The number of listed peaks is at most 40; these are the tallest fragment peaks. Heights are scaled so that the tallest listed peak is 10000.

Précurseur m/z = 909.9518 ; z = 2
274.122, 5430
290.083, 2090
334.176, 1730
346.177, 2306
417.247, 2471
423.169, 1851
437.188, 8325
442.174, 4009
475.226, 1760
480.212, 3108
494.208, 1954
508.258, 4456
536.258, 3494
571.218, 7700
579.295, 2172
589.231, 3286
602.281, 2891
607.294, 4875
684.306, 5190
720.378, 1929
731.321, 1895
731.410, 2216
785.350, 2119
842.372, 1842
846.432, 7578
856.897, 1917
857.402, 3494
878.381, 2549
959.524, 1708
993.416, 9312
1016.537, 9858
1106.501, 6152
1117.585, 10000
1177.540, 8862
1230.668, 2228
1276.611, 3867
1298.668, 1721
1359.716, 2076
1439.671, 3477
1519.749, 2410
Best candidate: E[+57.0215]IC[+57.0215]ELTGIDQSVLER - 40%; else [+57.0215]-EIC[+57.0215]ELTGIDQSVLER - 15%
The doubt is over which residue is modified.
Measured neutral mass: 1817.889 Da
Interpreted peaks, taking the likeliest candidate:
274.122, 5430 "internal IC[+57.0215]"
290.083, 2090 "internal C[+57.0215]E"
334.176, 1730 "unknown"
346.177, 2306 "unknown"
417.247, 2471 "y3"
423.169, 1851 "unknown"
437.188, 8325 "unknown"
442.174, 4009 "b3-H2O"
475.226, 1760 "unknown"
480.212, 3108 "unknown"
494.208, 1954 "unknown"
508.258, 4456 "unknown"
536.258, 3494 "unknown"
571.218, 7700 "b4-H2O"
579.295, 2172 "unknown"
589.231, 3286 "b4"
602.281, 2891 "unknown"
607.294, 4875 "unknown"
684.306, 5190 "b5-H2O"
720.378, 1929 "unknown"
731.321, 1895 "unknown"
731.410, 2216 "y6"
785.350, 2119 "b6-H2O"
842.372, 1842 "b7-H2O"
846.432, 7578 "y7"
856.897, 1917 "unknown"
857.402, 3494 "unknown"
878.381, 2549 "unknown"
959.524, 1708 "y8"
993.416, 9312 "unknown"
1016.537, 9858 "y9"
1106.501, 6152 "unknown"
1117.585, 10000 "y10"
1177.540, 8862 "unknown"
1230.668, 2228 "y11"
1276.611, 3867 "unknown"
1298.668, 1721 "unknown"
1359.716, 2076 "y12"
1439.671, 3477 "unknown"
1519.749, 2410 "y13"

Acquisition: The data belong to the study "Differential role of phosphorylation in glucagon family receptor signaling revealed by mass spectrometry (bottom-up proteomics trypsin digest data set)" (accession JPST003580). The sample was sourced from Homo sapiens. Experimental condition: strain: FreeStyle 293-F; material: cells; treatment: vehicle (DMSO); time: 10 min. Digestion protease: trypsin.